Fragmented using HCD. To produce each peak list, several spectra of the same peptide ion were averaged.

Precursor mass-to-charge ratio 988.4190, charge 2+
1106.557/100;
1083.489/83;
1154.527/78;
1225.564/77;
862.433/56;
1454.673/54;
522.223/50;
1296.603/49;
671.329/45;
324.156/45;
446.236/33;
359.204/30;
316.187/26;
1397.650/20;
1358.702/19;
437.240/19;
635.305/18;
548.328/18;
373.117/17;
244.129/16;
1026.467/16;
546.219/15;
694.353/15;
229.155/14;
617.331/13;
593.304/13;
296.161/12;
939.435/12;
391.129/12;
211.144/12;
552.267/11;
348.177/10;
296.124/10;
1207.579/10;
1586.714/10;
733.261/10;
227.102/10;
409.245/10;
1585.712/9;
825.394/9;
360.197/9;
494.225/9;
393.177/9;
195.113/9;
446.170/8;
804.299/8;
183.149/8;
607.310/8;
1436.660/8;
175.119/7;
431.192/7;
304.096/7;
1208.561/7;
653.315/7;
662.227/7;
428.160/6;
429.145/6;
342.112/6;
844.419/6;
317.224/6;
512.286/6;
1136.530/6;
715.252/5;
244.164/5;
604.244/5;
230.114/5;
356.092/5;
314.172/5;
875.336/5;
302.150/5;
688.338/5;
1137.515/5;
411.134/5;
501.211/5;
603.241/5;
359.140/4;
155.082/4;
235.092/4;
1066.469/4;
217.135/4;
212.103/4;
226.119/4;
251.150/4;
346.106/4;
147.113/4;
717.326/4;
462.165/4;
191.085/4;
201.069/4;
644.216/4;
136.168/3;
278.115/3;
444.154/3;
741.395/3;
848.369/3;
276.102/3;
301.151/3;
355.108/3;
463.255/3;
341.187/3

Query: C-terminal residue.
R, that is, arginine.

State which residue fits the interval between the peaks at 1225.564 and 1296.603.
With a residue mass of 71.037, alanine (A) matches the gap of 71.039.

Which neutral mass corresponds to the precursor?
The calculation (m/z − 1.00728) × 2 returns 1974.823 Da.

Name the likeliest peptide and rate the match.
1. GDMSMGTAAAGSNMTFSPSR 99%

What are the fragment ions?
175.119: y1; 359.204: y3; 446.236: y4; 593.304: y5; 694.353: y6; 825.394: y7; 939.435: y8; 1026.467: y9; 1083.489: y10; 1154.527: y11; 1225.564: y12; 1296.603: y13; 1397.650: y14; 1454.673: y15; 1585.712: y16; 304.096: b3; 391.129: b4; 1066.469: y10-NH3; 1436.660: y15-H2O; 373.117: b4-H2O; 662.227: b7-H2O; 733.261: b8-H2O; 804.299: b9-H2O; 875.336: b10-H2O; 276.102: a3; 212.103: int GTA-H2O; 226.119: int TAA-H2O; 230.114: int GTA; 244.129: int TAA; 301.151: int GTAA; 1586.714: y16 13C

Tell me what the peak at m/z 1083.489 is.
The ion at m/z 1083.489 is y10, corresponding to the last 10 residues (GSNMTFSPSR), charge 1+.